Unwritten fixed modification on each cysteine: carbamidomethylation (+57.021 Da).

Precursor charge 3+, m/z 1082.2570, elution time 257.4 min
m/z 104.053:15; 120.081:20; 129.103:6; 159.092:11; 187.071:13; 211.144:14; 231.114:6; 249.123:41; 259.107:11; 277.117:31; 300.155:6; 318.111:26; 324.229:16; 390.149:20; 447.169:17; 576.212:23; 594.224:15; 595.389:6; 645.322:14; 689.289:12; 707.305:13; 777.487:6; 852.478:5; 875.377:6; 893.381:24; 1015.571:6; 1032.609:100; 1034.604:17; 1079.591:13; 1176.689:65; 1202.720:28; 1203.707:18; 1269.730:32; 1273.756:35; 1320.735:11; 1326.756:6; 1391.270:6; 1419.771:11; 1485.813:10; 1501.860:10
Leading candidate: EFMGELWPLLLSAQENIAGIPSAFLELKK (0.90)
Intensity explained: 84%
Bonds covered: 8 of 28
Species: Homo sapiens
Precursor neutral mass: 3243.749 Da
Assigned peaks: immonium M 104.053, immonium F 120.081, y1-H2O 129.103, immonium W 159.092, internal-GE 187.071, internal-PL 211.144, a2 249.123, b2-H2O 259.107, b2 277.117, internal-GEL 300.155, internal-MGE 318.111, internal-PLL 324.229, b3-H2O 390.149, b4-H2O 447.169, b5-H2O 576.212, b5 594.224, internal-PSAFLE 645.322, b6-H2O 689.289, b6 707.305, y6 777.487, b7-H2O 875.377, b7 893.381, y9-NH3 1015.571, y9 1032.609, y22 2+ 1176.689, y11 1202.720, y23 2+ 1269.730, y12 1273.756

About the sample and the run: The sample was prepared from Homo sapiens. Sample details: strain: HCT116; material: cells; medium: SILAC RPMI 1640 with dialysed fetal bovine serum; method: triple SILAC, Q Exactive DDA Top12 proteome. Digestion: trypsin. Spectra were acquired by HCD fragmentation.